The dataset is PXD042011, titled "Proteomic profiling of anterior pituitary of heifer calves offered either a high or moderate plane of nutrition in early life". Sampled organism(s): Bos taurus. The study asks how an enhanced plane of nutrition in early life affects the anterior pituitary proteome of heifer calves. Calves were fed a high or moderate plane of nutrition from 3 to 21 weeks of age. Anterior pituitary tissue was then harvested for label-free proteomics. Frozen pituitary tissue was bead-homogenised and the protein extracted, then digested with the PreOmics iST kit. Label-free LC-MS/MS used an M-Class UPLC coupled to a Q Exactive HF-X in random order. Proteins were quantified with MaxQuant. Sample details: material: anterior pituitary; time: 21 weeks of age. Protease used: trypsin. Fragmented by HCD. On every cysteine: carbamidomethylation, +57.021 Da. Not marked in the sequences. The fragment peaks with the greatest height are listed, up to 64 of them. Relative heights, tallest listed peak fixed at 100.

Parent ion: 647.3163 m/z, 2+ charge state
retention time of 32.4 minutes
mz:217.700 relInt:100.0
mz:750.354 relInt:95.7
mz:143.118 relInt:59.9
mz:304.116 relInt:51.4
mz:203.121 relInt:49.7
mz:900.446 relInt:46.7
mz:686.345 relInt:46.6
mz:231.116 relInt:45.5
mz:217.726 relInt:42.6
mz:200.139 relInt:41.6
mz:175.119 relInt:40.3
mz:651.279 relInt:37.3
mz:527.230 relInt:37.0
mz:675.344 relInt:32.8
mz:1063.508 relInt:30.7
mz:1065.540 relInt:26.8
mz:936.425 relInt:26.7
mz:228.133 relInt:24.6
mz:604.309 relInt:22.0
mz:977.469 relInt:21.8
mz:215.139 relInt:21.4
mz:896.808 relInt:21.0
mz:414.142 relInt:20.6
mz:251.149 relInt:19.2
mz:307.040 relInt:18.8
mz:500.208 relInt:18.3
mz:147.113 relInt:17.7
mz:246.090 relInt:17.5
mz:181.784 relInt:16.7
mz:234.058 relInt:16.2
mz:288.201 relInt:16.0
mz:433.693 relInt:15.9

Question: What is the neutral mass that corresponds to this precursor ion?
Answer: 1292.618 Da, the result of (m/z minus 1.00728) times 2.

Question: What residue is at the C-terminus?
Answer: The residue is arginine (R).

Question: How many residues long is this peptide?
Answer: 11 residues long.

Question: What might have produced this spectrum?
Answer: MVYPQADSNLR
Chance of being right: 0.99

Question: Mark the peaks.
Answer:
175.119 → y1
288.201 → y2
604.309 → y5
675.344 → y6
900.446 → y8
1063.508 → y9
231.116 → b2
203.121 → a2